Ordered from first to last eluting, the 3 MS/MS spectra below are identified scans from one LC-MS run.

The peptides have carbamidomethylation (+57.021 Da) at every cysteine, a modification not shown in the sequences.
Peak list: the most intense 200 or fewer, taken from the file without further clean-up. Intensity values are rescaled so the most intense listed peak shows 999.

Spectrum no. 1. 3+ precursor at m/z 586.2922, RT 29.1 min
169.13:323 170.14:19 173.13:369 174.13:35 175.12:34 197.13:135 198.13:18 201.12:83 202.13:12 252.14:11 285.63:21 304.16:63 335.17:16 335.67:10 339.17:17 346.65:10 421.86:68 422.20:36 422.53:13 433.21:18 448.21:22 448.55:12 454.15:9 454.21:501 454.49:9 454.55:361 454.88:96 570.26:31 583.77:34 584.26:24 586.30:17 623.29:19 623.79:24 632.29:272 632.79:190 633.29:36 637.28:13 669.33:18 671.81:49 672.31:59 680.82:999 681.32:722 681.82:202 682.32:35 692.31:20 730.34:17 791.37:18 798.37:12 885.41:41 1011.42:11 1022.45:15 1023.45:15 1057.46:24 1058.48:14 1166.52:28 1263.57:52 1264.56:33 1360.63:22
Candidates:
  TVPVPPGSHSEVHEER [99%]
Intensity explained: 76%
Bond coverage: 13 of 15
Residues whose order the peaks leave open: T1-V2, G7-S8
Annotated peaks:
y1	175.12
y2	304.16
y3	433.21
y4	570.26
y4^2	285.63
y5	669.33
y5^2	335.17
y6	798.37
y7	885.41
y8	1022.45
y10	1166.52
y10^2	583.77
y11	1263.57
y11^2	632.29
y12	1360.63
y12^2	680.82
y13^2	730.34
b2	201.12
y11-H2O^2	623.29
y11-NH3^2	623.79
y12-H2O^2	671.81
y12-NH3^2	672.31
a2	173.13
internal-VP-CO	169.13
internal-VP	197.13
internal-PPG	252.14
internal-PPGS	339.17
internal-VP-CO M+1	170.14
a2 M+1	174.13
internal-VP M+1	198.13
b2 M+1	202.13
y5^2 M+1	335.67
y11^2 M+1	632.79
y11^2 M+2	633.29
y12^2 M+1	681.32
y12^2 M+2	681.82
y12^2 M+3	682.32
y8 M+1	1023.45

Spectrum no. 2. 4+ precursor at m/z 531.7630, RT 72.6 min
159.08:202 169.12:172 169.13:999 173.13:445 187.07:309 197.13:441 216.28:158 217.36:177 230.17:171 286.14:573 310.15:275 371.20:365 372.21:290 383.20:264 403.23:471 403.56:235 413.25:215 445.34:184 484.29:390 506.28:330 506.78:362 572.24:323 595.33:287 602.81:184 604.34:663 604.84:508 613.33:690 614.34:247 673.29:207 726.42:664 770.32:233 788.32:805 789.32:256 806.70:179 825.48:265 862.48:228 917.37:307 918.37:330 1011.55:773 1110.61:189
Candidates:
  ATHFDTDEPVGEVLELHSK [99%]
Intensity explained: 85%
Bond coverage: 12 of 18
Residues whose order the peaks leave open: A1-H3, F4-D5, G11-E12, H17-K19
Annotated peaks:
y3	371.20
y4	484.29
y5	613.33
y6	726.42
y7	825.48
y7^2	413.25
y9	1011.55
y9^2	506.28
y10	1110.61
y11^2	604.34
y11^3	403.23
b3	310.15
b5	572.24
b6	673.29
b7	788.32
b8	917.37
y11-H2O^2	595.33
b7-H2O	770.32
internal-GE-CO	159.08
internal-PV-CO	169.13
internal-GE	187.07
internal-PV	197.13
internal-VGE	286.14
internal-EPVG	383.20
y11^3 M+1	403.56
y9^2 M+1	506.78
y11^2 M+1	604.84
y5 M+1	614.34
b7 M+1	789.32
b8 M+1	918.37

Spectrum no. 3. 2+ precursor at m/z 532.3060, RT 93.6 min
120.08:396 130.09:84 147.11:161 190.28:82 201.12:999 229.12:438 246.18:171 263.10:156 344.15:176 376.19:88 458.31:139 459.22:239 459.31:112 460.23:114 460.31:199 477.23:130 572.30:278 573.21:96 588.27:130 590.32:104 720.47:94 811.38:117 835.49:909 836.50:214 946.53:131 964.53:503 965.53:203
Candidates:
  VEDFLTLVK [99%]
Intensity explained: 78%
Bond coverage: 6 of 8
Residues whose order the peaks leave open: F4-L5, T6-L7
Annotated peaks:
y1	147.11
y2	246.18
y4	460.31
y6	720.47
y7	835.49
y8	964.53
b2	229.12
b3	344.15
y1-NH3	130.09
y8-H2O	946.53
a2	201.12
internal-DF	263.10
internal-DFL	376.19
internal-DFLT	477.23
F immonium	120.08
y7 M+1	836.50
y8 M+1	965.53

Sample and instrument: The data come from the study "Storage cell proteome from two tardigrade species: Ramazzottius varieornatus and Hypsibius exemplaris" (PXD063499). The study's record names Ramazzottius varieornatus and Hypsibius exemplaris. Two tardigrade species with different desiccation tolerance were compared by proteomics of their isolated storage cells, aiming to identify protein differences that could explain the tolerance disparity. Storage cells were isolated from starved adult animals of each species. Conditions of this sample: material: storage cells; treatment: starved 48 h. The proteins underwent trypsin digestion. Recorded with HCD fragmentation (instrument: Orbitrap Exploris 480).